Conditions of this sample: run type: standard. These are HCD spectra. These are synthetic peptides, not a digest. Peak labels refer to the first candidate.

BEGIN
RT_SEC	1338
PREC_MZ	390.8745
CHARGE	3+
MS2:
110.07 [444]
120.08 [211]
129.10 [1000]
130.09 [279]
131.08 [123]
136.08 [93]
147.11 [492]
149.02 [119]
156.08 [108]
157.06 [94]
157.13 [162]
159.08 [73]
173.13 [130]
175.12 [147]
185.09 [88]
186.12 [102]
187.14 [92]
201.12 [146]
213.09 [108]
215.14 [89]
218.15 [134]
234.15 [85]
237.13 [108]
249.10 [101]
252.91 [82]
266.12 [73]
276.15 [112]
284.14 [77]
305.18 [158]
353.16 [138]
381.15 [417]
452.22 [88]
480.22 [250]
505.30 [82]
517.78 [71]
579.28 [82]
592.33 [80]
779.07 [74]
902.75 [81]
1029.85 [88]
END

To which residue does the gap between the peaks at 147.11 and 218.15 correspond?
A difference of 71.04 is observed; it matches alanine (A), residue mass 71.04.

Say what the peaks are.
129.10 -> y1-H2O; 147.11 -> y1; 110.07 -> H immonium; 381.15 -> b3; 130.09 -> y1-NH3; 480.22 -> b4; 305.18 -> y3; 201.12 -> y2-NH3; 353.16 -> a3; 218.15 -> y2; 131.08 -> internal-SA-CO; 237.13 -> internal-HV; 452.22 -> a4; 579.28 -> b5; 505.30 -> y5; 592.33 -> y6; 159.08 -> internal-SA; 266.12 -> internal-QH

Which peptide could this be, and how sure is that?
{"DQHVVSLSSAK": 0.99}